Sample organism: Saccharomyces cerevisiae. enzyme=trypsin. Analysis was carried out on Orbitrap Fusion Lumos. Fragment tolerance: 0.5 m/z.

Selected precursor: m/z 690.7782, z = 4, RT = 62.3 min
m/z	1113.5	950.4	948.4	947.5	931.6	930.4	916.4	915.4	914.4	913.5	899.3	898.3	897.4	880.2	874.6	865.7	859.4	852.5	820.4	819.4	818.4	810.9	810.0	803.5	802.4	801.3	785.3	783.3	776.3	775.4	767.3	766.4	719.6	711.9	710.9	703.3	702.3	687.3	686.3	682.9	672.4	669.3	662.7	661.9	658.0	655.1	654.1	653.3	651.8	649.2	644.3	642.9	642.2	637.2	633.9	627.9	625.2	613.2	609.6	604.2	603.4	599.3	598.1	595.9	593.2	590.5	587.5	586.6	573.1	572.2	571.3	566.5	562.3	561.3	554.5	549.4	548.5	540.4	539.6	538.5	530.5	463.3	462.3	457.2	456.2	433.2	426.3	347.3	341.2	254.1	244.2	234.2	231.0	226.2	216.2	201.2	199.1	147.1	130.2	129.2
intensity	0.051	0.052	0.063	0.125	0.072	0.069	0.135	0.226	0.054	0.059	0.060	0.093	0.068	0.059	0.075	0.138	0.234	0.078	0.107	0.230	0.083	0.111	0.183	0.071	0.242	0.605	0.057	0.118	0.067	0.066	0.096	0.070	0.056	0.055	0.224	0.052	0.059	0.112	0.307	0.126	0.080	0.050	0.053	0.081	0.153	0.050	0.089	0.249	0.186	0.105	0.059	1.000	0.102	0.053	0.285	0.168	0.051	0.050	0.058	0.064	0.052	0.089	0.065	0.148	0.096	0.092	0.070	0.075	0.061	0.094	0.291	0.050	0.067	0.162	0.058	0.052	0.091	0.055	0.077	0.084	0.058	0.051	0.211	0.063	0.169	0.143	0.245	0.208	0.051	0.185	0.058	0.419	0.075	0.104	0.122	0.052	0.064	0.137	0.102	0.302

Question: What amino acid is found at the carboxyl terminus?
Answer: Lysine (K)

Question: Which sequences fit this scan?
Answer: RPSDDDDNES[+79.9663]EDDDKQEEVDISK - 99%

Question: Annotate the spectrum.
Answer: 129.2 -> a1 or y1-H2O | 147.1 -> y1 | 216.2 -> y2-H2O | 226.2 -> a2 | 234.2 -> y2 | 254.1 -> b2 | 341.2 -> b3 | 347.3 -> y3 | 456.2 -> b4 | 457.2 -> b4 isotope | 462.3 -> y4 | 463.3 -> y4 isotope | 538.5 -> y9 2+ | 561.3 -> y5 | 562.3 -> y5 isotope | 571.3 -> b5 | 572.2 -> b5 isotope | 595.9 -> y10 2+ | 653.3 -> y11 2+ | 661.9 -> b11-H2O 2+ | 672.4 -> y6-H2O | 686.3 -> b6 | 687.3 -> b6 isotope | 710.9 -> y12 2+ | 775.4 -> y13 2+ | 783.3 -> b7-H2O | 801.3 -> b7 | 810.0 -> y14-H3PO4 2+ | 819.4 -> y7 | 820.4 -> y7 isotope | 897.4 -> b8-H2O | 898.3 -> b8-NH3 or b15-H2O 2+ | 915.4 -> b8 | 916.4 -> b8 isotope | 930.4 -> y8-NH3 | 931.6 -> y16-H3PO4 2+ | 947.5 -> y8 | 948.4 -> y8 isotope | 1113.5 -> b10-H3PO4

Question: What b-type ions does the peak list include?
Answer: b2, b3, b4, b5, b6, b7 and b8.